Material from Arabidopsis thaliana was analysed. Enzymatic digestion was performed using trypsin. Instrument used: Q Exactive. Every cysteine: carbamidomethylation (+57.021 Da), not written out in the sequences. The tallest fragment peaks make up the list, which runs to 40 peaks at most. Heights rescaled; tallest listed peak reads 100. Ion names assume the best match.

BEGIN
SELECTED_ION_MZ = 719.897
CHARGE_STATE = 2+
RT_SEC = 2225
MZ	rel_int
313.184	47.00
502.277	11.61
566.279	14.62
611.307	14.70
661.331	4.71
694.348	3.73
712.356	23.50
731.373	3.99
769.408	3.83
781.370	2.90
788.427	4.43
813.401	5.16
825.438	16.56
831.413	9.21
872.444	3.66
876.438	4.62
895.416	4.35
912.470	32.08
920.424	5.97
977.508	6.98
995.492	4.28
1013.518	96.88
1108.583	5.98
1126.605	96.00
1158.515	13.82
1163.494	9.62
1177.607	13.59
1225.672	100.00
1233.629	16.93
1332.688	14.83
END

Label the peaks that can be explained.
611.307 -> y5, 694.348 -> y6-H2O, 712.356 -> y6, 825.438 -> y7, 912.470 -> y8, 1013.518 -> y9, 1108.583 -> y10-H2O, 1126.605 -> y10, 1225.672 -> y11

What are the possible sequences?
NVVITSLTFETSK [99%]

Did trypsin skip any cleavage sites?
The peptide contains none.

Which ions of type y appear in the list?
y5, y6, y7, y8, y9, y10 and y11.

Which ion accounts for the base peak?
m/z 1225.672 is identified as y11, representing the last 11 residues (VITSLTFETSK), charge 1+.